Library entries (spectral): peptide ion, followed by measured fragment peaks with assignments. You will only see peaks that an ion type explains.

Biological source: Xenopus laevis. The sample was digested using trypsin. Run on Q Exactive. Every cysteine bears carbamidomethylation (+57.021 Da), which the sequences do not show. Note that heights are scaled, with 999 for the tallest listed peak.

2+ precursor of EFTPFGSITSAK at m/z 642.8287
102.055,144 [a1]
120.081,999 [imm(F)]
129.102,517 [y1-18]
130.086,167 [y1-17]
147.113,217 [y1]
200.139,75 [y2-18]
201.123,86 [y2-17]
218.150,78 [y2]
249.123,577 [a2]
259.107,189 [b2-18]
277.118,177 [b2]
305.182,104 [y3]
360.155,131 [b3-18]
406.231,110 [y4]
454.246,66 [y9^2]
663.367,271 [y7]
810.434,170 [y8]
907.479,94 [y9]
Certainty: very strong, 99%